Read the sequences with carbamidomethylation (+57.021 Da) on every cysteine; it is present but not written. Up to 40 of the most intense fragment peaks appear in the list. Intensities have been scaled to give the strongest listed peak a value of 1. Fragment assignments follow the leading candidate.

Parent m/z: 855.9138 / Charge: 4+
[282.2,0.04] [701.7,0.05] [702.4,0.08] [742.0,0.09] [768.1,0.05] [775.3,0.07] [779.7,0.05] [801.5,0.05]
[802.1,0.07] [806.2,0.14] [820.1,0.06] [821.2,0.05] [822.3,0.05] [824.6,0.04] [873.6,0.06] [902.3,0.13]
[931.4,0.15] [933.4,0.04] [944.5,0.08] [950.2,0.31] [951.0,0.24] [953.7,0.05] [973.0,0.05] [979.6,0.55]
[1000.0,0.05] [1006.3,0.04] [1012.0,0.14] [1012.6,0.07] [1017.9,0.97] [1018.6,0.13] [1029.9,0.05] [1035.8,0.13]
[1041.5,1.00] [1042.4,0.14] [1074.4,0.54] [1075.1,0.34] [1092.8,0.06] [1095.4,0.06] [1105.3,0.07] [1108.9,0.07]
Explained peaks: 1041.5 -> y(31)+++, 1017.9 -> y(30)+++, 979.6 -> y(29)+++, 1074.4 -> y(32)+++, 950.2 -> y(28)+++, 931.4 -> y(27)+++, 902.3 -> y(26)+++, 944.5 -> y(28)-H2O+++ or y(28)-NH3+++, 933.4 -> y(9)
Assignment: VTVADSGSSNTTNLASKNDKPETAVANNAASEEK (confidence 90%)
Formula: C138H230N42O59 | Monoisotopic mass: 3419.6288 Da | Explained intensity: 59% | Backbone bonds with an ion: 8 of 33 | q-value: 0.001

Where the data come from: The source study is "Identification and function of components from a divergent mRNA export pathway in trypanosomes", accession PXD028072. The biological source of the sample is Trypanosoma cruzi Dm28c. Recorded for this sample: strain: Dm28c; genotype: wild type. The digesting enzyme was trypsin. Analysis was carried out on LTQ Orbitrap XL ETD. Low-resolution MS/MS; allow 0.5 m/z on fragment masses.